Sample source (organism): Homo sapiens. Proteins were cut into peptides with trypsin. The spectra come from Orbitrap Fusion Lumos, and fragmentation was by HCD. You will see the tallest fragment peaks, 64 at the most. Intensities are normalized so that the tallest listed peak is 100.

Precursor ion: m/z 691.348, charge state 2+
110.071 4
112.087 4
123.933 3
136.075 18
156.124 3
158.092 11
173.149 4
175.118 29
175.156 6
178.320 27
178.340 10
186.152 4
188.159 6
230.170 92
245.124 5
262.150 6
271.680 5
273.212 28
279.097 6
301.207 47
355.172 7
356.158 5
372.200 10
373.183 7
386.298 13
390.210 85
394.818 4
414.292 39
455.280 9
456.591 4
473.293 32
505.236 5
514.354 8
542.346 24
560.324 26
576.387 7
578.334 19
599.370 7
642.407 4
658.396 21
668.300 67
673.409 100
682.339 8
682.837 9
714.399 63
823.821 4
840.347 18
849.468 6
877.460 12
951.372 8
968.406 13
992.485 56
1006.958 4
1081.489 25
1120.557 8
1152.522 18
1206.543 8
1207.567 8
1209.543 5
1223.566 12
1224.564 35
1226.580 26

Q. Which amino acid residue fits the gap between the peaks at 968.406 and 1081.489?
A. That is a gap of 113.083, so it matches leucine or isoleucine (L/I) (residue mass 113.084).

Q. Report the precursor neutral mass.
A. In daltons, 1380.681, from (m/z − 1.00728) × 2.

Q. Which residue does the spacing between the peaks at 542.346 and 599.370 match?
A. The match is glycine (G): gap 57.024, residue mass 57.021.

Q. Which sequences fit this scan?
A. [+229.1629]-ALQGDYDQSR
Reliability: very strong, 99%

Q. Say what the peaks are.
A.
imm. R-NH3	112.087
imm. Y	136.075
y1-NH3	158.092
y1	175.118
cleaved tag	230.170
y2-NH3	245.124
y2	262.150
a1	273.212
internal-DY	279.097
b1	301.207
y3-H2O	372.200
y3-NH3	373.183
a2	386.298
y3	390.210
b2	414.292
y4	505.236
a3	514.354
b3	542.346
b4	599.370
y5	668.300
p-H2O++	682.339
p-NH3++	682.837
b5	714.399
y7	840.347
a6	849.468
b6	877.460
y8-NH3	951.372
y8	968.406
b7	992.485
y9	1081.489
b8	1120.557
b9	1207.567

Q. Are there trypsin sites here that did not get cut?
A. Missed cleavages: none.

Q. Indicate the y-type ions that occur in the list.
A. y1, y2, y3, y4, y5, y7, y8 and y9.